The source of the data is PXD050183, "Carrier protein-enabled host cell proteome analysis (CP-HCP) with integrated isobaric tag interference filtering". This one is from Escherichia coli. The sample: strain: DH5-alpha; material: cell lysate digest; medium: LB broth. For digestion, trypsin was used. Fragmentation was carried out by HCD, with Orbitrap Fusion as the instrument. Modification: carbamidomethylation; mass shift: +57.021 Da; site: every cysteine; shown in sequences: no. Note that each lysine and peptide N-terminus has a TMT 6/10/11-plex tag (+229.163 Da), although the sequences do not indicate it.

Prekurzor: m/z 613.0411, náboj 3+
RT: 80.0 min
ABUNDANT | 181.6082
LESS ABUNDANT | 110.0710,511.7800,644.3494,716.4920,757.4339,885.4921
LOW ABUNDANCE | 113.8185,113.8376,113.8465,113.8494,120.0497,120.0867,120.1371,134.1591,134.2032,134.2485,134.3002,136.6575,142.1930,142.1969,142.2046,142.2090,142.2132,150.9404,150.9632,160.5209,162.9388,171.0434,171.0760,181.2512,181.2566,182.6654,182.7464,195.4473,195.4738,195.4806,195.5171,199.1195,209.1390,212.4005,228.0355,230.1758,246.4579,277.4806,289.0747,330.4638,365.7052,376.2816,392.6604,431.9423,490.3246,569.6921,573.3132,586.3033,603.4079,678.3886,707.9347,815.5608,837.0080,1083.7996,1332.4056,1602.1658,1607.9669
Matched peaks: y1 = 376.2816, y2 = 490.3246, y3 = 603.4079, y4 = 716.4920, y5 = 815.5608, b3 = 573.3132, b4 = 644.3494, b5 = 757.4339, b6 = 885.4921, b7++ = 511.7800, H immonium = 110.0710
Candidate: S(+27.99)IDALQHVLINK 0.85
Molecular formula: C77[13C]8H143N19[15N]2O23
Bond coverage: 9 of 11
Measured neutral mass: 1836.101 Da